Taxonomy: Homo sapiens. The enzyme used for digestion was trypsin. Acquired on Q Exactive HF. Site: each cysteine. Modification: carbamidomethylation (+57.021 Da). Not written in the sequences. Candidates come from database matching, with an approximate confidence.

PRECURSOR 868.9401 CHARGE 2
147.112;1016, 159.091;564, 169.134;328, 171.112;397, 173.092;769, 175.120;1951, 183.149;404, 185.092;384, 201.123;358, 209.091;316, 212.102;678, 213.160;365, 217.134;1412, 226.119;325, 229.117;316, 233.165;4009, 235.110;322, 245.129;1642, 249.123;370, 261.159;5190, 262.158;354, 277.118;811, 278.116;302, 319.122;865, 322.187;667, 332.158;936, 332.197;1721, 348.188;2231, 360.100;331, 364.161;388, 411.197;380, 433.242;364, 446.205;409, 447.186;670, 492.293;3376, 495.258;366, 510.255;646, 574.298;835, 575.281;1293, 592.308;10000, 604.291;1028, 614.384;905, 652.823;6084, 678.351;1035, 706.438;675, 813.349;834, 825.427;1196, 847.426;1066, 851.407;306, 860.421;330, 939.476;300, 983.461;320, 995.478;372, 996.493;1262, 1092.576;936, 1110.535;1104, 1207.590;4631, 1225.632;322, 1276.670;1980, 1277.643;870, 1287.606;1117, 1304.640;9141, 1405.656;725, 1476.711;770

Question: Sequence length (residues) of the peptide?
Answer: The peptide is 16 residues long.

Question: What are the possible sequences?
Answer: FLATPPNGNFADAVFR (high, 99%)

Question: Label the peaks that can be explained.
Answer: 175.12: y1, 322.19: y2, 492.29: y4, 678.35: y6, 825.43: y7, 939.48: y8, 996.49: y9, 1110.54: y10, 1207.59: y11, 604.29: y11++, 1304.64: y12, 652.82: y12++, 1476.71: y14, 261.16: b2, 332.20: b3, 433.24: b4, 1287.61: y12-NH3, 233.17: a2, 860.42: prec-NH3++, 171.11: internal AV, 173.09: internal AT, 212.10: internal PN

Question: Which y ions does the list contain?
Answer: y1, y2, y4, y6, y7, y8, y9, y10, y11, y12 and y14.

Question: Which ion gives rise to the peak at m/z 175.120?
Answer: The ion at m/z 175.120 is y1, corresponding to the last residue (R), charge 1+.